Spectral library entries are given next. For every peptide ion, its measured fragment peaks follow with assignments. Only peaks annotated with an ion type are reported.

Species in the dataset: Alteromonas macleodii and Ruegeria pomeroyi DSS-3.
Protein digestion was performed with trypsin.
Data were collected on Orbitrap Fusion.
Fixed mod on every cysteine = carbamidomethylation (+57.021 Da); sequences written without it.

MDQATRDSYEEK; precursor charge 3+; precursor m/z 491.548
155.081	6	int AT-H2O
173.092	15	int AT
219.079	26	a2
244.093	26	int DQ
247.075	23	b2
258.144	68	y2-H2O
276.155	48	y2
387.186	20	y3-H2O
405.198	5	y3
514.235	14	y8(2+)
549.758	34	y9(2+)
604.780	15	y10-H2O(2+)
605.274	29	y10-NH3(2+)
613.785	57	y10(2+)
655.291	15	y5
662.294	5	y11-H2O(2+)
662.787	11	y11-NH3(2+)
671.299	100	y11(2+)
752.317	6	y6-H2O
Match confidence: confident